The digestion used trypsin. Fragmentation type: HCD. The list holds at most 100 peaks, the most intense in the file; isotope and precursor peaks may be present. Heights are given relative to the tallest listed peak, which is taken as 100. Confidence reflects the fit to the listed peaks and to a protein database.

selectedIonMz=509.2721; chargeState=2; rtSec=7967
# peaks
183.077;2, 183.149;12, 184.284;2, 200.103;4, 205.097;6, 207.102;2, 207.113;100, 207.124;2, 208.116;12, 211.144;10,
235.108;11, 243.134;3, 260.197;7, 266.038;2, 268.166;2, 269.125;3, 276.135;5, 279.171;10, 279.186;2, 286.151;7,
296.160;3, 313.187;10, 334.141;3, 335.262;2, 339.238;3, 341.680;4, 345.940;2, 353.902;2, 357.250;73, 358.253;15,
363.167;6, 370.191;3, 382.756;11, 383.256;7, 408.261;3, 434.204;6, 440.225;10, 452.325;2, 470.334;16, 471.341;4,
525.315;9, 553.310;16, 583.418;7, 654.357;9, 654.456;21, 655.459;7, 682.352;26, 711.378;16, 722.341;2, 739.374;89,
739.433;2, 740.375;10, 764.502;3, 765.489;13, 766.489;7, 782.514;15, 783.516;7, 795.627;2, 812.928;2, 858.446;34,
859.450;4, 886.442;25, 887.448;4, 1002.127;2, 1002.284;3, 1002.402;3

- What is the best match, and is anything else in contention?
  REPGLEGFL - very high, 99%

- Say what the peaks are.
  268.166,int. PGL
269.125,b2-NH3
279.171,y2
286.151,b2
334.141,int. EGF
341.680,b6++
370.191,b7++
440.225,b4
525.315,a5
553.310,b5
654.357,a6
682.352,b6
711.378,a7
722.341,b7-NH3
739.374,b7
740.375,b7 M+1
858.446,a8
859.450,a8 M+1
886.442,b8
887.448,b8 M+1
Probably co-isolated: SFQAILPLK (2+), giving b2 235.108, y2 260.197, y3 357.250, b3 363.167, b4 434.204, y4 470.334, y5 583.418, y6 654.456, y7 782.514